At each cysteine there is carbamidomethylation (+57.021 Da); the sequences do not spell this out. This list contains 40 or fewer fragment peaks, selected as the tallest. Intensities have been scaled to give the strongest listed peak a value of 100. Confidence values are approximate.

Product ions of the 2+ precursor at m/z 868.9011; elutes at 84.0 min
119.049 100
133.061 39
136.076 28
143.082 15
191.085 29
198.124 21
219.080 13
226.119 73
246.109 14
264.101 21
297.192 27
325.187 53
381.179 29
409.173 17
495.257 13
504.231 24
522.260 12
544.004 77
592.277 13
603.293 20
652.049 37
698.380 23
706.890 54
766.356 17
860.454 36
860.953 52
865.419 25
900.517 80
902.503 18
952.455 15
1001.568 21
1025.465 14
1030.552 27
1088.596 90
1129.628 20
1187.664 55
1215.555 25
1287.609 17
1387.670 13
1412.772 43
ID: TSGYLPGPHDVYVSMN
P(correct): 90%
Modifications: none | Molecular formula: C77H113N19O25S | Error: +0.0 ppm | Bonds covered: 7 of 15 | Protein: Transcription termination factor Rho (rho, P9WHF3) | Measured neutral mass: 1735.788 Da | Termini: one end was not made by the enzyme
Ion assignments:
133.061,y1
136.076,immonium Y
246.109,b3
264.101,y2
381.179,a4
409.173,b4
504.231,b10-H2O²⁺
522.260,b5
766.356,y14-NH3²⁺
1025.465,b10
1215.555,y11
1287.609,b12

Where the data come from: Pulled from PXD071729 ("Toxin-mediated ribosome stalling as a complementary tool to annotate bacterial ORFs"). Source species: Mycobacterium tuberculosis H37Rv. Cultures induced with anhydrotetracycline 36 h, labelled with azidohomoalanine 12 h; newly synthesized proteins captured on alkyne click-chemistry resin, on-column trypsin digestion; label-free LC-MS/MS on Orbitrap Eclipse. The protein sample was treated with trypsin for digestion. Data acquired on Orbitrap Eclipse.